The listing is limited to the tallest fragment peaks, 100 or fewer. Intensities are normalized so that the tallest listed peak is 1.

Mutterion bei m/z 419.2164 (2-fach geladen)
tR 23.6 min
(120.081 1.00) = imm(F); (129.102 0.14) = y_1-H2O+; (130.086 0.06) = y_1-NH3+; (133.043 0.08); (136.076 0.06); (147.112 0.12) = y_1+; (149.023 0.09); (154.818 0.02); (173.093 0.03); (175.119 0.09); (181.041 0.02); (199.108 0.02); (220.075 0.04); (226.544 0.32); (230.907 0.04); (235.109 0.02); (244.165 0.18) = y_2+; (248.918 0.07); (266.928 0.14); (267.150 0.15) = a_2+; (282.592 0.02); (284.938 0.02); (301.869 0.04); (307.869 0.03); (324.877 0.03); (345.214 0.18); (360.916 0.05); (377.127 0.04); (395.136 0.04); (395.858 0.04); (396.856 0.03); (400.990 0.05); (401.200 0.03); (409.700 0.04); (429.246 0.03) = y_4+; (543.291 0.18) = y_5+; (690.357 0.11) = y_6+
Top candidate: FFNANPK
Confidence: firm
PTMs: none
Matched intensity: 54%
Precursor neutral mass: 836.418 Da

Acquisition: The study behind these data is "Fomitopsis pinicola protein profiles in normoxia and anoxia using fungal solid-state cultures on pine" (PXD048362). The sample material stems from Fomitopsis pinicola. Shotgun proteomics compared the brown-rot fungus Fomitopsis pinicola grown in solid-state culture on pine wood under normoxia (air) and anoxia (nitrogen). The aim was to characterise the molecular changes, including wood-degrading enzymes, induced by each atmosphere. The protease here was trypsin. Source instrument: Orbitrap Exploris 480.